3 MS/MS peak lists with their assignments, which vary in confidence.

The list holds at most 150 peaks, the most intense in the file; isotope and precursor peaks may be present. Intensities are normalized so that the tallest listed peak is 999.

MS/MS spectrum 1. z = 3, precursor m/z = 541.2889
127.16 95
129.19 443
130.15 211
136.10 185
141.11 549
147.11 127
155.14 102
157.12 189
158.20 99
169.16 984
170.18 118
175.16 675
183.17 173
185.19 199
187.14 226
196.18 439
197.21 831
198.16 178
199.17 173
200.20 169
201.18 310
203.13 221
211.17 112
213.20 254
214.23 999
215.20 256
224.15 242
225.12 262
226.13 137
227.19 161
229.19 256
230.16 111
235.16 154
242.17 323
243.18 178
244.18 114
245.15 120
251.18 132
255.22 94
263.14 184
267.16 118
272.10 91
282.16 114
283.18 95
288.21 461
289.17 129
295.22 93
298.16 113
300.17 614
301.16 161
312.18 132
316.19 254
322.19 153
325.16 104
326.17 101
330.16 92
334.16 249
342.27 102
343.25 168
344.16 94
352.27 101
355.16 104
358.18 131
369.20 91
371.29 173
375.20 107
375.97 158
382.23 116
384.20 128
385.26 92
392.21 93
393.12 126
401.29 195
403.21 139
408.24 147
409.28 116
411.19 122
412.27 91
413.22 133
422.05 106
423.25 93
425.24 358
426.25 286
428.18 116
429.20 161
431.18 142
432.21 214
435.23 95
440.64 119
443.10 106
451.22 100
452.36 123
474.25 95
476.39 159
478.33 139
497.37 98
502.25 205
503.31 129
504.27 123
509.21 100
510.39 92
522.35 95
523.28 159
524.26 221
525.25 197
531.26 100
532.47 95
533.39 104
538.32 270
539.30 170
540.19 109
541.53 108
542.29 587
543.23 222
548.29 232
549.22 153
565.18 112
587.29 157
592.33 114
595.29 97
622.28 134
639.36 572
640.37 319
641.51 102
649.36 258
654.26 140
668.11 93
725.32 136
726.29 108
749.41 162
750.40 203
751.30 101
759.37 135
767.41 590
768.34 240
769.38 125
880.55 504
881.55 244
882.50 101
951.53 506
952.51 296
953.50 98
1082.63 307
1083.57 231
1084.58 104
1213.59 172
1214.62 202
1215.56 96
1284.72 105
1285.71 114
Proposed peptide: [Gln->pyro-Glu]-QLPAM[Oxidation]MALQTLHLR (moderate, 65%); [Gln->pyro-Glu]-QLPAMM[Oxidation]ALQTLHLR (very weak, 35%)
Peak labels (first sequence):
- 175.16: y1
- 288.21: y2
- 425.24: y3
- 538.32: y4
- 639.36: y5
- 767.41: y6
- 880.55: y7
- 951.53: y8
- 476.39: y8²⁺
- 1082.63: y9
- 225.12: b2
- 322.19: b3
- 393.12: b4
- 157.12: y1-H2O
- 408.24: y3-NH3
- 749.41: y6-H2O
- 750.40: y6-NH3
- 375.20: b4-H2O
- 654.26: b6-NH3
- 197.21: a2
- 751.30: y6-NH3+i
- 768.34: y6+i
- 881.55: y7+i
- 952.51: y8+i
- 1083.57: y9+i

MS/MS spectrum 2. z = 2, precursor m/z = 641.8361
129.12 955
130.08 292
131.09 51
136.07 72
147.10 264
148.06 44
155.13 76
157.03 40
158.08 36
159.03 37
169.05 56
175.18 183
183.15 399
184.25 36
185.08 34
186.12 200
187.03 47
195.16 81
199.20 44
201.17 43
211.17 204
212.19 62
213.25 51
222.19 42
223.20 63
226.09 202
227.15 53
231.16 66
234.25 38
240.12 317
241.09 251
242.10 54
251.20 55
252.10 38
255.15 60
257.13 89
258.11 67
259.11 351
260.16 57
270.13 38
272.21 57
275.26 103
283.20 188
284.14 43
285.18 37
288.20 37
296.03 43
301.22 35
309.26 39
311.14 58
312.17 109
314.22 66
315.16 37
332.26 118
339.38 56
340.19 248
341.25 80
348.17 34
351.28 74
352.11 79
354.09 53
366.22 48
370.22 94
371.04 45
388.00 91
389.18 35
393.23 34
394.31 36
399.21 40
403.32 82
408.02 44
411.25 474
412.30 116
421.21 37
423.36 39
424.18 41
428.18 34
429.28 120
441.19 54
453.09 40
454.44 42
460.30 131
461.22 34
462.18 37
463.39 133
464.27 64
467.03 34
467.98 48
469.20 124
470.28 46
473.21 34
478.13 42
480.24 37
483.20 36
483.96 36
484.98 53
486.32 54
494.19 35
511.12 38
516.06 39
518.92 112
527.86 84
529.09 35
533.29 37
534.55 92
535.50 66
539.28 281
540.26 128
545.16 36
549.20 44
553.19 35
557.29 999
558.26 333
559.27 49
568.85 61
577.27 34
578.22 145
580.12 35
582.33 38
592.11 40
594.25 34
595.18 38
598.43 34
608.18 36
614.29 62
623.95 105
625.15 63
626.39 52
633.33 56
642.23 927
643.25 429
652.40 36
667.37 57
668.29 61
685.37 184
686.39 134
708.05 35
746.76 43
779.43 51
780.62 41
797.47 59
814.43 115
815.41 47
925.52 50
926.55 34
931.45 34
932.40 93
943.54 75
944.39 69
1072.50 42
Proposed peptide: [Ammonia-loss]-QVEEEKPGAGKK (very strong, 99%)
Theoretical neutral mass: 1281.6565 Da
Matched intensity: 35%
Peak labels:
- 147.10: y1
- 275.26: y2
- 332.26: y3
- 403.32: y4
- 460.30: y5
- 557.29: y6
- 685.37: y7
- 814.43: y8
- 943.54: y9
- 211.17: b2
- 340.19: b3
- 469.20: b4
- 129.12: y1-H2O
- 257.13: y2-H2O
- 314.22: y3-H2O
- 539.28: y6-H2O
- 797.47: y8-NH3
- 925.52: y9-H2O
- 463.39: y9-H2O²⁺
- 183.15: a2
- 312.17: a3
- 441.19: a4
- 461.22: y5+i
- 470.28: b4+i
- 558.26: y6+i
- 815.41: y8+i

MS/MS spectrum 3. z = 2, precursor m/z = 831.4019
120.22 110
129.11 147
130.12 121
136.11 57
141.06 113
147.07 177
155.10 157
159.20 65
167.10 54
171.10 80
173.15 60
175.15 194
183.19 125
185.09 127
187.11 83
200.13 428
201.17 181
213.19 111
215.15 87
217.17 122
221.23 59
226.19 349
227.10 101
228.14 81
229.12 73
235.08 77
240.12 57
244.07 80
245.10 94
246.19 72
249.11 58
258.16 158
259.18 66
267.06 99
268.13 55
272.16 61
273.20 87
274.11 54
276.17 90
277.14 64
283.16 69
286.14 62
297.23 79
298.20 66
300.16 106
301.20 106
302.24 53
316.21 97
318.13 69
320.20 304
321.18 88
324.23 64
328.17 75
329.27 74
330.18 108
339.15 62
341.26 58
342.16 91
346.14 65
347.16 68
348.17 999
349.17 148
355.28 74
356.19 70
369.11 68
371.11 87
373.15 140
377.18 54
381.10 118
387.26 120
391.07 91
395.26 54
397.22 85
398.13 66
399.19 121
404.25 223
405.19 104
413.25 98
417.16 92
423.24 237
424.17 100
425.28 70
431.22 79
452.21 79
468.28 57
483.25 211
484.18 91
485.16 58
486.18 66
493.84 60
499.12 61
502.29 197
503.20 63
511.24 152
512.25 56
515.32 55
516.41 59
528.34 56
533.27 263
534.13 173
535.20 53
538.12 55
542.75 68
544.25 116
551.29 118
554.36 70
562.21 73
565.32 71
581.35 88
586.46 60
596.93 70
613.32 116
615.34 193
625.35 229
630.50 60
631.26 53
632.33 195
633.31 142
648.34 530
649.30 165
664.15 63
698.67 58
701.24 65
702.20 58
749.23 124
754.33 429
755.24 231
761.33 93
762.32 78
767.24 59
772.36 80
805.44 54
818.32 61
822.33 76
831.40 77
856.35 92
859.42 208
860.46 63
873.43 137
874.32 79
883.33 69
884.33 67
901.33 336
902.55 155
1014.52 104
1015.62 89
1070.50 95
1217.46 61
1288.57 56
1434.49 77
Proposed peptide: [Ammonia-loss]-QVHYNEFIPQFEK (very strong, 99%)
Theoretical neutral mass: 1660.7886 Da
Matched intensity: 33%
Peak labels:
- 147.07: y1
- 276.17: y2
- 423.24: y3
- 551.29: y4
- 648.34: y5
- 761.33: y6
- 348.17: b3
- 511.24: b4
- 625.35: b5
- 754.33: b6
- 901.33: b7
- 1014.52: b8
- 129.11: y1-H2O
- 258.16: y2-H2O
- 533.27: y4-H2O
- 330.18: b3-H2O
- 883.33: b7-H2O
- 183.19: a2
- 320.20: a3
- 483.25: a4
- 873.43: a7
- 120.22: immonium F
- 136.11: immonium Y
- 512.25: b4+i
- 649.30: y5+i
- 755.24: b6+i

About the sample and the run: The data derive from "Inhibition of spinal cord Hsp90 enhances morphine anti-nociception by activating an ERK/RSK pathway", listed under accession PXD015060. Derived from Mus musculus. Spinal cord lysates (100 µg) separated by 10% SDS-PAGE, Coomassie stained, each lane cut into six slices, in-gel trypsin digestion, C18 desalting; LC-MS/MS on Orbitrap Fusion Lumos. MS used: Orbitrap Fusion Lumos. Fragment tolerance: 0.5 m/z.